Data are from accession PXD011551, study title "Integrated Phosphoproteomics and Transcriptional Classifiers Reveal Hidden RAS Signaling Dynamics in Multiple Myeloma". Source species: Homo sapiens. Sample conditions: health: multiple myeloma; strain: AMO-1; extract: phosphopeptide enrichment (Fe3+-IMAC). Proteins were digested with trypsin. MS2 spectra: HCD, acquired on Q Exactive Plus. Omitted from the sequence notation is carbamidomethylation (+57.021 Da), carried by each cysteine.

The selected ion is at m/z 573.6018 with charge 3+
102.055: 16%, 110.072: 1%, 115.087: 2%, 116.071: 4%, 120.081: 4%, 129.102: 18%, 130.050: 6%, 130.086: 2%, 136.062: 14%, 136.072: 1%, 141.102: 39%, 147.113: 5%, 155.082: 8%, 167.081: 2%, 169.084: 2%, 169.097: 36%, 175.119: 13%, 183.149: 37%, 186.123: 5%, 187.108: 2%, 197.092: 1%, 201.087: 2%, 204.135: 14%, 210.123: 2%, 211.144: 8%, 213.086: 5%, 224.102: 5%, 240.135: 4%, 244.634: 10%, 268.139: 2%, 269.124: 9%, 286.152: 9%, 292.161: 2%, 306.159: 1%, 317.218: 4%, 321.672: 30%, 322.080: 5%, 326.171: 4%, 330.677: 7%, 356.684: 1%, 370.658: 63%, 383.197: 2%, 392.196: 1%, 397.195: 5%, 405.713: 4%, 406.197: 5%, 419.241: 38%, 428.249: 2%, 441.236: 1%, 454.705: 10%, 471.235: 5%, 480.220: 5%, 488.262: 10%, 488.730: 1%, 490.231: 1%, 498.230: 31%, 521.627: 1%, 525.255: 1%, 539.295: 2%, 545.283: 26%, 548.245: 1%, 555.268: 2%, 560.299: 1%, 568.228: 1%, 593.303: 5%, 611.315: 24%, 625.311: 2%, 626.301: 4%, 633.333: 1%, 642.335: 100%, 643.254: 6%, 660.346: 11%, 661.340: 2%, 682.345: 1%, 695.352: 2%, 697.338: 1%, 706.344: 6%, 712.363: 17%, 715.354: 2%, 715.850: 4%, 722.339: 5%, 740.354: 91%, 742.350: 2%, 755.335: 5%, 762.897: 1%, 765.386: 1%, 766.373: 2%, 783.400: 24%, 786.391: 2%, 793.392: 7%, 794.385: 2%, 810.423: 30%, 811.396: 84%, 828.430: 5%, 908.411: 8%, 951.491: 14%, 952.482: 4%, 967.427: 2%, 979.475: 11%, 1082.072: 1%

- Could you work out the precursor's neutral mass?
  It comes to 1717.784 Da, via (m/z − 1.00728) × 3.

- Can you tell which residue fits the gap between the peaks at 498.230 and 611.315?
  The separation is 113.085, consistent with leucine or isoleucine (L/I) at residue mass 113.084.

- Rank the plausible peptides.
  ERPDLEAPAPGS[Phospho]PFR
How sure: 99%

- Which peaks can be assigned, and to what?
  * 175.119 = y_1
* 419.241 = y_3
* 210.123 = y_3^2+
* 643.254 = y_5
* 370.658 = y_6^2+
* 908.411 = y_8
* 454.705 = y_8^2+
* 490.231 = y_9^2+
* 286.152 = b_2
* 383.197 = b_3
* 498.230 = b_4
* 611.315 = b_5
* 306.159 = b_5^2+
* 740.354 = b_6
* 811.396 = b_7
* 406.197 = b_7^2+
* 979.475 = b_9
* 488.262 = y_4-H3PO4
* 568.228 = y_4-H2O
* 244.634 = y_4-H3PO4^2+
* 545.283 = y_5-H3PO4
* 642.335 = y_6-H3PO4
* 321.672 = y_6-H3PO4^2+
* 810.423 = y_8-H3PO4
* 405.713 = y_8-H3PO4^2+
* 441.236 = y_9-H3PO4^2+
* 268.139 = b_2-H2O
* 269.124 = b_2-NH3
* 480.220 = b_4-H2O
* 593.303 = b_5-H2O
* 722.339 = b_6-H2O
* 793.392 = b_7-H2O
* 397.195 = b_7-H2O^2+
* 102.055 = a_1
* 712.363 = a_6
* 783.400 = a_7
* 951.491 = a_9
* 141.102 = internal AP-CO
* 155.082 = internal PG
* 169.097 = internal AP
* 201.087 = internal EA
* 213.086 = internal PD
* 240.135 = internal APA
* 322.080 = internal PGS[Phospho]
* 326.171 = internal PDL
* 120.081 = immonium F

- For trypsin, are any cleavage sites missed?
  Missed sites: 0.

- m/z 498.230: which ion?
  m/z 498.230: b_4, the first 4 residues (ERPD), charge 1+.

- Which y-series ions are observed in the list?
  y1, y3, y5, y6, y8 and y9.